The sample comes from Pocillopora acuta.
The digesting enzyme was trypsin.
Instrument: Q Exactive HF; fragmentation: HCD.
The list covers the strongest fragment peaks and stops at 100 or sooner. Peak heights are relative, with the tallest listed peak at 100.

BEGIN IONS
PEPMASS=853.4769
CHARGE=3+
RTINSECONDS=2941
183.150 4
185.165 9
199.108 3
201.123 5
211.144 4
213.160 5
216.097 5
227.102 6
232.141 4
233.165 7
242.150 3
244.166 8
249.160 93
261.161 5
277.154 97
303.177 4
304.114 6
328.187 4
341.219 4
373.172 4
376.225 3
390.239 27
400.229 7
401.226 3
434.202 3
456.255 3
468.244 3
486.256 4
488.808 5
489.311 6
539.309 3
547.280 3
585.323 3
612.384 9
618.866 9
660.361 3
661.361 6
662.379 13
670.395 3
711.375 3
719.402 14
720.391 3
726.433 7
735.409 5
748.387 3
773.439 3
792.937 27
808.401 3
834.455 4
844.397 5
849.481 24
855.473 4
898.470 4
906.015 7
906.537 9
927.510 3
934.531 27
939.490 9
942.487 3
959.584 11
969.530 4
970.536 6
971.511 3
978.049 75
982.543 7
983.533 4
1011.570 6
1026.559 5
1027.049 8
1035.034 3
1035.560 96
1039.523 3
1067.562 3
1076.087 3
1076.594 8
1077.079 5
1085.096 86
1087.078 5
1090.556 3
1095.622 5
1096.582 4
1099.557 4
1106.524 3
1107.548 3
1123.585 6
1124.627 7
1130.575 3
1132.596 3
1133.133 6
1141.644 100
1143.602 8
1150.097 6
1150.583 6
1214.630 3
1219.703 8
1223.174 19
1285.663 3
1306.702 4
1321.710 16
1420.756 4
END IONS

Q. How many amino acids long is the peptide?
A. Residue count: 22.

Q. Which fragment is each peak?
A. 183.150 = PL-CO internal; 185.165 = LV-CO internal; 211.144 = PL internal; 213.160 = LV internal; 233.165 = LF-CO internal; 249.160 = a2; 261.161 = LF internal; 277.154 = b2; 303.177 = y2; 328.187 = LVD internal; 373.172 = DSGL internal; 376.225 = YLV internal; 390.239 = b3; 400.229 = y3; 488.808 = y8^2; 489.311 = b4; 539.309 = y4-NH3; 618.866 = y10^2; 662.379 = y11^2; 719.402 = y12^2; 720.391 = a7; 748.387 = b7; 792.937 = y13^2; 849.481 = y14^2; 906.015 = y15^2; 934.531 = y16^2; 959.584 = y8-NH3; 969.530 = y17-NH3^2; 978.049 = y17^2; 1026.559 = y18-H2O^2; 1027.049 = y18-NH3^2; 1035.560 = y18^2; 1076.087 = y19-H2O^2; 1076.594 = y19-NH3^2; 1085.096 = y19^2; 1133.133 = y20-NH3^2; 1141.644 = y20^2; 1219.703 = y10-NH3; 1223.174 = y21^2; 1420.756 = y12-NH3

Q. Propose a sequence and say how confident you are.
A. IYLVDSGLLFNSPYPPLLRPQR
Certainty: confident

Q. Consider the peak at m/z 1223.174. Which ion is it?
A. The ion y21^2 gives the peak at m/z 1223.174; it corresponds to the last 21 residues (YLVDSGLLFNSPYPPLLRPQR), charge 2+.

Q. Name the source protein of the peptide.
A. Phospholipase A2 (pdam_00013322, A0A3M6UPD8, Pocillopora damicornis), residues 871 to 892 (not unique: other genes encoding it, 1).